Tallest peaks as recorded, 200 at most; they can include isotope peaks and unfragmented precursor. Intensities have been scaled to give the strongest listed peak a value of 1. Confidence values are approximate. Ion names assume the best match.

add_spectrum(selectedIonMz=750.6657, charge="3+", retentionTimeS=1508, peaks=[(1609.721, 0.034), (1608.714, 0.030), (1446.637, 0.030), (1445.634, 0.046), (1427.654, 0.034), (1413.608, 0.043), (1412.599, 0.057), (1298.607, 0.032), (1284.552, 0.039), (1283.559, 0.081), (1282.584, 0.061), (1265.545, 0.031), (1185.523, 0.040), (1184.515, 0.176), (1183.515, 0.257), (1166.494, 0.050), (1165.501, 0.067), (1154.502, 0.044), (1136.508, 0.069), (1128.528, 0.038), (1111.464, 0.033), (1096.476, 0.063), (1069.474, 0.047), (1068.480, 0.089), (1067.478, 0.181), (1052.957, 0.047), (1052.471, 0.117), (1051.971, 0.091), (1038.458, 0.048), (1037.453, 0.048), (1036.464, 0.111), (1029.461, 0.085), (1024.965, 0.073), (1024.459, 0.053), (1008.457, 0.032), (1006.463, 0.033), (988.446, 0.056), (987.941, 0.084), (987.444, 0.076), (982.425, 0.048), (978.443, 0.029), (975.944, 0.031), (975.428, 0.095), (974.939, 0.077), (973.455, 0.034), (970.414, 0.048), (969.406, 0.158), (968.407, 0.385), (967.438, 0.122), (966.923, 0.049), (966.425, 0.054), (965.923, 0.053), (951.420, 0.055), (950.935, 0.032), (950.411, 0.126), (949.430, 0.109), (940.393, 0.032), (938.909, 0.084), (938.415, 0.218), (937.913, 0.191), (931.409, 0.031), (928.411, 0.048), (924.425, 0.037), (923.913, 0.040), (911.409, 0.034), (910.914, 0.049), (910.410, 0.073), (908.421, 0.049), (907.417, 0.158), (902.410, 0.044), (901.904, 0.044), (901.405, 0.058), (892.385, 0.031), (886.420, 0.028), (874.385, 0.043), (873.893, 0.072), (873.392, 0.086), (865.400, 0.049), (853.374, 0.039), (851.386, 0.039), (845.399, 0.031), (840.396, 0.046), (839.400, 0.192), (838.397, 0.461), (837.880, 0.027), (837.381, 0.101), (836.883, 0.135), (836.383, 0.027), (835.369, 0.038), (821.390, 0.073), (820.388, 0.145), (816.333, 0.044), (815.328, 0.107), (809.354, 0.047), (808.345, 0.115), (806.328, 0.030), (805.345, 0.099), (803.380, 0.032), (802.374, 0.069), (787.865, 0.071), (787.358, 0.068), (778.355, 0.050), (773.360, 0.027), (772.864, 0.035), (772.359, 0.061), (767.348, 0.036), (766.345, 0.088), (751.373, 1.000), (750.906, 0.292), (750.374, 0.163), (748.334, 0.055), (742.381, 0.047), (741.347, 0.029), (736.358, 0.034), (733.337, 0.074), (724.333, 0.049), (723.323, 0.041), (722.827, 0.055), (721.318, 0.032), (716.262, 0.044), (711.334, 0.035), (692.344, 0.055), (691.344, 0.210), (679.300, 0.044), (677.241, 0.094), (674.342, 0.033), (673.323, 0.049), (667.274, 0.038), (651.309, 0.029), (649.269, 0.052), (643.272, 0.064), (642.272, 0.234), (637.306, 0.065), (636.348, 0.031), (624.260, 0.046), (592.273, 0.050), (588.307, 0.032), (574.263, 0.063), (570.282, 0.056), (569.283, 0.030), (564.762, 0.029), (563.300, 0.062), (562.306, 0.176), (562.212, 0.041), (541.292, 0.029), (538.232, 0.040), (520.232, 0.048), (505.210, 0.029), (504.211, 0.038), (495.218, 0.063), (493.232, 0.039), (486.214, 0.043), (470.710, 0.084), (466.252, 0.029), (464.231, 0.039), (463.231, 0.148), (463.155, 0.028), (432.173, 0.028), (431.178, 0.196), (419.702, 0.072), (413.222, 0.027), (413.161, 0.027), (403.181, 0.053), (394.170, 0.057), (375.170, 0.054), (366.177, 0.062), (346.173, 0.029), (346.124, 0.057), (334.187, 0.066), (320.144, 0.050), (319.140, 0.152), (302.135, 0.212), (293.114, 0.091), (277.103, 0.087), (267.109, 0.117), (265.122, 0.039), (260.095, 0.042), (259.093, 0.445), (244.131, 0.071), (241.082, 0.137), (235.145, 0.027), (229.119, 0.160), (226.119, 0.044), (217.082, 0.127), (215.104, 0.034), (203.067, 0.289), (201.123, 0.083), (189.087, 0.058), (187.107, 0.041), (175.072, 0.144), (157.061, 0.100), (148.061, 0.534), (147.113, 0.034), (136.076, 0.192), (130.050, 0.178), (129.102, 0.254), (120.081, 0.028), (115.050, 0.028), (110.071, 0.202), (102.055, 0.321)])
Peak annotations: 148.061 is y1; 277.103 is y2; 642.272 is y5; 741.347 is y6; 838.397 is y7; 419.702 is y7^2+; 967.438 is y8; 1096.476 is y9; 1183.515 is y10; 1282.584 is y11; 1445.634 is y12; 910.410 is y15^2+; 974.939 is y16^2+; 1024.459 is y17^2+; 203.067 is b2; 302.135 is b3; 431.178 is b4; 562.212 is b5; 677.241 is b6; 805.345 is b7; 403.181 is b7^2+; 968.407 is b8; 1067.478 is b9; 1154.502 is b10; 1283.559 is b11; 1412.599 is b12; 1608.714 is b14; 873.392 is b15^2+; 937.913 is b16^2+; 987.444 is b17^2+; 1051.971 is b18^2+; 130.050 is y1-18; 259.093 is y2-18; 624.260 is y5-18; 820.388 is y7-18; 949.430 is y8-18; 1165.501 is y10-18; 1427.654 is y12-18; 778.355 is y13-18^2+; 836.383 is y14-17^2+; 901.405 is y15-18^2+; 965.923 is y16-18^2+; 413.161 is b4-18; 394.170 is b7-18^2+; 950.411 is b8-18; 1136.508 is b10-18; 1265.545 is b11-18; 978.443 is b17-18^2+; 175.072 is a2; 187.107 is int(VS); 189.087 is int(SE-28); 201.123 is int(VE-28); 215.104 is int(DV); 217.082 is int(SE); 229.119 is int(VE); 244.131 is int(DK); 267.109 is int(HE); 334.187 is int(PVH); 346.124 is int(SEE); 366.177 is int(VHE); 375.170 is int(MDK); 463.231 is int(EPVH); 495.218 is int(HEVE); 504.211 is int(EMDK); 538.232 is int(MDKY); 691.344 is int(PVHEVE); 102.055 is imm(E); 110.071 is imm(H); 136.076 is imm(Y); 260.095 is y2-18 iso1; 464.231 is int(EPVH) iso1; 643.272 is y5 iso1; 692.344 is int(PVHEVE) iso1; 821.390 is y7-18 iso1; 839.400 is y7 iso1; 873.893 is b15^2+ iso1; 901.904 is y15-18^2+ iso1; 902.410 is y15-18^2+ iso2; 910.914 is y15^2+ iso1; 911.409 is y15^2+ iso2; 938.415 is b16^2+ iso1; 938.909 is b16^2+ iso2; 951.420 is b8-18 iso1; 966.425 is y16-18^2+ iso1; 966.923 is y16-18^2+ iso2; 969.406 is b8 iso1; 970.414 is b8 iso2; 987.941 is b17^2+ iso1; 988.446 is b17^2+ iso2; 1024.965 is y17^2+ iso1; 1052.471 is b18^2+ iso1; 1068.480 is b9 iso1; 1069.474 is b9 iso2; 1166.494 is y10-18 iso1; 1184.515 is y10 iso1; 1185.523 is y10 iso2; 1284.552 is b11 iso1; 1413.608 is b12 iso1; 1446.637 is y12 iso1; 1609.721 is b14 iso1
Putative peptide: SDVEMDKYVSEEPVHEVEE (firm, 99%)
Formula: C95H144N22O39S
Bond coverage: 17 of 18
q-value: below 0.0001
Source protein: Conserved hypothetical Archael protein (MMP1533, Q6LX20)
Taxon: Methanococcus maripaludis
Residues whose order the peaks leave open: S1-D2

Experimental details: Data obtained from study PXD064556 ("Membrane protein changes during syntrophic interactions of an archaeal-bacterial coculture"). Species in the dataset: Nitratidesulfovibrio vulgaris str. Hildenborough and Methanococcus maripaludis S2. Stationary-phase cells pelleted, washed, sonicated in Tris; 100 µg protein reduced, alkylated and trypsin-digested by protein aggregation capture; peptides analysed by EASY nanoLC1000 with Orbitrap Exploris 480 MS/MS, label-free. Sample conditions: treatment: monoculture; material: whole cells; medium: CCMA medium, anaerobic, 37 °C; time: stationary phase. Enzyme: trypsin. For these measurements the instrument was Orbitrap Exploris 480 and fragmentation was done by HCD.